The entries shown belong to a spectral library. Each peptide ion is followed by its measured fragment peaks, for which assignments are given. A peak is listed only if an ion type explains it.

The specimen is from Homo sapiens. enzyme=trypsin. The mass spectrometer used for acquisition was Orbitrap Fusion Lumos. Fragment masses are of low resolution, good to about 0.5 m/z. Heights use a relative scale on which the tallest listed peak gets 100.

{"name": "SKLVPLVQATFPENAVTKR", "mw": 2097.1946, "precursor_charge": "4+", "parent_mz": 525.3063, "ms2": [[175.0,33,"y1+"],[301.2,22,"a3+"],[369.1,25,"b7++"],[404.1,23,"y3+"],[428.2,42,"b4+"],[457.8,100,"y8++"],[503.2,20,"y4+"],[507.1,30,"b5-H2O+"],[531.3,36,"y9++"],[617.4,20,"y11++"],[638.3,48,"b6+"],[639.3,22,"b6+ isotope"],[688.3,44,"y6+"],[737.4,22,"b7+"],[914.3,83,"y8+"],[915.2,51,"y8+ isotope"]]}
Reliability: confident, 98%

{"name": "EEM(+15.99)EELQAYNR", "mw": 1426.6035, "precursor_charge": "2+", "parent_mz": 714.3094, "ms2": [[136.1,100,"Y immonium"],[157.1,10,"y1-H2O+"],[175.1,33,"y1+"],[259.0,25,"b2+"],[388.0,25,"b3-H2O+"],[405.8,12,"b3+"],[523.2,21,"y4+"],[634.2,11,"y5-NH3+"],[651.0,31,"y5+"],[664.0,12,"b5+"],[764.1,26,"y6+"],[893.1,11,"y7+"],[1022.2,26,"y8+"],[1023.4,12,"y8+ isotope"]]}
Reliability: confident, 99%